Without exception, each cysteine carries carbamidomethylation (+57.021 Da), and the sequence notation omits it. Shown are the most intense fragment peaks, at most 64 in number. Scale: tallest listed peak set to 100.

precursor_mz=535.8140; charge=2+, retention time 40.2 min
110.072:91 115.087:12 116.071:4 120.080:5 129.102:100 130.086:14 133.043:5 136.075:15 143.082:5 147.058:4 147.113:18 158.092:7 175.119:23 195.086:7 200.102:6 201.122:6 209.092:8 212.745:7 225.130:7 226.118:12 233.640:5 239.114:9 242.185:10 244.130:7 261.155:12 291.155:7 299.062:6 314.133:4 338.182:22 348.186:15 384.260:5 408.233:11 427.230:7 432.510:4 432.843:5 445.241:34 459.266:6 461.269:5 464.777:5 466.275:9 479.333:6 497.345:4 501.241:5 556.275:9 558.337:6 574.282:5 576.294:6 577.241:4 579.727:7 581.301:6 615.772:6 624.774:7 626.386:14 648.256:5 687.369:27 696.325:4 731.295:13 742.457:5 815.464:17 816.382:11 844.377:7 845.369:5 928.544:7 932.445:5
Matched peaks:
a2: 115.087
y1-H2O: 129.102
y1-NH3: 130.086
b2: 143.082
y1: 147.113
y2-NH3: 244.130
y2: 261.155
internal-EPS: 314.133
y3: 348.186
b4: 384.260
y7^2: 408.233
y4-H2O: 427.230
y4: 445.241
y8^2: 464.777
b5-H2O: 479.333
b5: 497.345
y5-H2O: 556.275
y5: 574.282
b6: 626.386
y6: 687.369
y7: 815.464
y8: 928.544
Candidate peptides:
1) AALKLEPSNK	99%
Mods: none | Formula: C47H83N13O15 | Matched intensity: 46% | Cleavages seen: 8 of 9 | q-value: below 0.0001 | Protein match: Peptidyl-prolyl cis-trans isomerase FKBP8 (Fkbp8, O35465) | Residues: 321-330 | Protein's organism: Mus musculus | Observed mass: 1069.613 Da | Residues the ladder does not order: none

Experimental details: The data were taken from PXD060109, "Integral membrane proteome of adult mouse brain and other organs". Species: Mus musculus. The digestion used trypsin.